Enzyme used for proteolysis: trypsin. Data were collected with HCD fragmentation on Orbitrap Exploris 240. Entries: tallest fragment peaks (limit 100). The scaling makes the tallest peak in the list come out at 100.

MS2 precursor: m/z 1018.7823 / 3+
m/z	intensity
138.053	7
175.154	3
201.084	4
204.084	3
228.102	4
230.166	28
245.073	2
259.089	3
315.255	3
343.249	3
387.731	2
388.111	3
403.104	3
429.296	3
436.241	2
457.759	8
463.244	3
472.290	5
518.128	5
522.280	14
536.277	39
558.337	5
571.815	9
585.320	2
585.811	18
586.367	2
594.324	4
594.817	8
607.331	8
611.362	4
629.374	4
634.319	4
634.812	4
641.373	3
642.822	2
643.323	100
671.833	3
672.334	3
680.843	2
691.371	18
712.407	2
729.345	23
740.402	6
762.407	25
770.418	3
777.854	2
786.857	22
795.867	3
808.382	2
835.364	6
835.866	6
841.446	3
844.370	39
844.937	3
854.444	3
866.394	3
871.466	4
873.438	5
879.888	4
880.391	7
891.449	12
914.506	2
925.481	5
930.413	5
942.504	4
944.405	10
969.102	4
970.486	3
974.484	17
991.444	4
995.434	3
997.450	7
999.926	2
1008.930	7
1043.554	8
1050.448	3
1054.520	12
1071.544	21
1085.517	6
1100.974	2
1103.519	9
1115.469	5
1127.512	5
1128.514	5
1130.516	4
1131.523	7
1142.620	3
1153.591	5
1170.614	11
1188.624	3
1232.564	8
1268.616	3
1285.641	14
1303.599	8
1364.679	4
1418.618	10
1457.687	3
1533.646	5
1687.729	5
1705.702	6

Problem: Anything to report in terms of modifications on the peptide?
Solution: Yes (a TMT 6/10/11-plex tag on the N-terminus, oxidation on M17 and a TMT 6/10/11-plex tag on K20).

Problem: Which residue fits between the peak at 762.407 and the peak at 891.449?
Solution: Gap 129.042: glutamate (E), residue mass 129.043.

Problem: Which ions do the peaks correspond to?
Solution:
mz,ion
691.371,y4
762.407,y5 +A
891.449,y6 +E
343.249,b1 +[TMT6plex]-L
472.290,b2 +E
871.466,b5 +REN
436.241,b5²⁺
942.504,b6 +A
1071.544,b7 +E
536.277,b7²⁺
1170.614,b8 +V
585.811,b8²⁺
1285.641,b9 +D
643.323,b9²⁺
671.833,b10²⁺ +G
1457.687,b11 +D
729.345,b11²⁺
786.857,b12²⁺ +D
1687.729,b13 +D
844.370,b13²⁺
879.888,b14²⁺ +A
944.405,b15²⁺ +E
1008.930,b16²⁺ +E
245.073,y2-H2O
873.438,y6-H2O
974.484,y7-CH4SO
1103.519,y8-CH4SO
1232.564,y9-CH4SO
1303.599,y10-CH4SO
1418.618,y11-CH4SO
1533.646,y12-CH4SO
1705.702,y14-CH4SO
611.362,b3-NH3
740.402,b4-NH3
854.444,b5-NH3
925.481,b6-NH3
463.244,b6-NH3²⁺
1054.520,b7-NH3
1153.591,b8-NH3
1268.616,b9-NH3
634.319,b9-H2O²⁺
634.812,b9-NH3²⁺
777.854,b12-H2O²⁺
835.364,b13-H2O²⁺
999.926,b16-H2O²⁺
315.255,a1
914.506,a6
1043.554,a7
1142.620,a8
997.450,parent-CH4SO³⁺
201.084,internal AE
259.089,internal EE
403.104,internal DGDD
429.296,internal AK[TMT6plex]
558.337,internal EAK[TMT6plex]
629.374,internal EAK[TMT6plex]A
230.166,whole tag
672.334,b10²⁺ 13C
835.866,b13-H2O²⁺ 13C
880.391,b14²⁺ 13C

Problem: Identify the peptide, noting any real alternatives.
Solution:
  [TMT6plex]-LERENAEVDGDDDAEEM[Oxidation]EAK[TMT6plex]AED 0.99

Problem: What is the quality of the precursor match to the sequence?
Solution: Against the calculated m/z of 1018.7960, the error is -13.4 ppm.